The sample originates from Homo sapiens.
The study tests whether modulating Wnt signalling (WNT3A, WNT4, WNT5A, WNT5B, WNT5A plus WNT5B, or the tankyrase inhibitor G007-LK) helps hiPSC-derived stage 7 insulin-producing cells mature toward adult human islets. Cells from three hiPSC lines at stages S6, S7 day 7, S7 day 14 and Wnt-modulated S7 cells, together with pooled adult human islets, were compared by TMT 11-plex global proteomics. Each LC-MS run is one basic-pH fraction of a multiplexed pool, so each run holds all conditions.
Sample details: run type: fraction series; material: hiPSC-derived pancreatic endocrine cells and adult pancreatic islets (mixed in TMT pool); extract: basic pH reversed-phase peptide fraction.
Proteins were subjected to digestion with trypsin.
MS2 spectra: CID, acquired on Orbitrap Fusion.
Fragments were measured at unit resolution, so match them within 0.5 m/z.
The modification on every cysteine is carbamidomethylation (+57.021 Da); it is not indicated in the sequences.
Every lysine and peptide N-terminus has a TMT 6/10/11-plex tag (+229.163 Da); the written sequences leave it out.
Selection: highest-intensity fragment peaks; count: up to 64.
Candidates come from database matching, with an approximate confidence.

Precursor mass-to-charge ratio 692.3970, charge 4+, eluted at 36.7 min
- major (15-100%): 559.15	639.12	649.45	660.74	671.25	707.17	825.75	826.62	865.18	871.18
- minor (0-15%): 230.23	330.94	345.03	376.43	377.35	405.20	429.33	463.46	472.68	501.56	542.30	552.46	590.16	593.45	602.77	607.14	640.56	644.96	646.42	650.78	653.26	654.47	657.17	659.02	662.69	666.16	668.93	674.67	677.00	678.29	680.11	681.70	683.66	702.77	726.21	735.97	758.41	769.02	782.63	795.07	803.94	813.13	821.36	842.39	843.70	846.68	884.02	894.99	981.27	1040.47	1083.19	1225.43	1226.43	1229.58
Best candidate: TKPSEDSLSGQKGDSVSK (99%)
Mods: only the fixed ones
Chemical formula: C107[13C]16H208N26[15N]4O40
Share of listed intensity explained: 29%
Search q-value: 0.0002
Source protein: RNA-binding protein FXR2 (FXR2, P51116)
Protein positions: 631-648
Species: Homo sapiens
Assignments:
| m/z | ion |
|---|---|
| 559.15 | b6^2 |
| 707.17 | b14^3 |
| 649.45 | y4 |
| 825.75 | y12^2 |
| 726.21 | y10^2 |
| 1040.47 | y16^2 |
| 659.02 | b8^2 |
| 376.43 | y1 |
| 463.46 | y2 |
| 782.63 | y11^2 |
| 821.36 | y6 |
| 795.07 | b11^2 |